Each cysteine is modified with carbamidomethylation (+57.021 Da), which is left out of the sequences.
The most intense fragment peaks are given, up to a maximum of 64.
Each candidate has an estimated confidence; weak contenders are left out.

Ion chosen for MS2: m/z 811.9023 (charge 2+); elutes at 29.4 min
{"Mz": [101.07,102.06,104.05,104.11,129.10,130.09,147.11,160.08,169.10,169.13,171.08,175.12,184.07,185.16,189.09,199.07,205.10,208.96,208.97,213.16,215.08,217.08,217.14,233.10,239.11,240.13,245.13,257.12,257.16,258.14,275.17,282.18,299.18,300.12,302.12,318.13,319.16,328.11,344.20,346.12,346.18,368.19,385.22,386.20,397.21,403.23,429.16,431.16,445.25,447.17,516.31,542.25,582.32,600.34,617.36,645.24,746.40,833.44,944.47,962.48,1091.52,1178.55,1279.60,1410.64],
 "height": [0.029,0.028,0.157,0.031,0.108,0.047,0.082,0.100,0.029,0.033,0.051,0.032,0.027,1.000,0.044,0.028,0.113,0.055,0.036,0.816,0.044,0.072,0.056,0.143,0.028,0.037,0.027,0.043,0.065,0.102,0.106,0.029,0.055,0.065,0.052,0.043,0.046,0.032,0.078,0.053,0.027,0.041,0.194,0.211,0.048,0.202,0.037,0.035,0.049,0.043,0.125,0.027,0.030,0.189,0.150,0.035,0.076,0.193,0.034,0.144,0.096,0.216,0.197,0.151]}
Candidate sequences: {"VIMTSEESETIQQK": "confident, 99%"}
Share of listed intensity explained: 87% | Bond coverage: 12 of 13 | Neutral mass: 1621.790 Da | Order not shown by the fragments: V1-I2
Fragment annotation: Imm-Q = 101.07, Imm-E = 102.06, Imm-M = 104.05, y1-H2O = 129.10, y1-NH3 = 130.09, y1 = 147.11, int(TS-H2O) = 171.08, a2 = 185.16, int(TS) = 189.09, int(SE-H2O) = 199.07, int(MT-CO) = 205.10, b2 = 213.16, int(MT-H2O) = 215.08, int(SE) = 217.08, int(IM-CO) = 217.14, int(MT) = 233.10, int(IM) = 245.13, int(QQ) = 257.12, y2-H2O = 257.16, y2-NH3 = 258.14, y2 = 275.17, int(TSE-H2O) = 300.12, int(TSE) = 318.13, int(SEE-H2O) = 328.11, b3 = 344.20, int(SEE) = 346.12, int(IMT) = 346.18, y3-H2O = 385.22, y3-NH3 = 386.20, y3 = 403.23, b4 = 445.25, int(TSEE) = 447.17, y4 = 516.31, y5-NH3 = 600.34, y5 = 617.36, y6 = 746.40, y7 = 833.44, y8-H2O = 944.47, y8 = 962.48, y9 = 1091.52, y10 = 1178.55, y11 = 1279.60, y12 = 1410.64

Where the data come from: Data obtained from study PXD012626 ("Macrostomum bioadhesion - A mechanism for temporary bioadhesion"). The analysed material came from Macrostomum lignano. Footprint, tail tissue or PNA pull-down proteins reduced (DTT), alkylated (iodoacetamide), digested with trypsin, chymotrypsin, V8, LysC or LysN, ZipTip C18 cleanup; nano-HPLC C18 column coupled to Q Exactive. The sample: strain: DV1. Protease: trypsin. Recorded with HCD fragmentation (instrument: Q Exactive).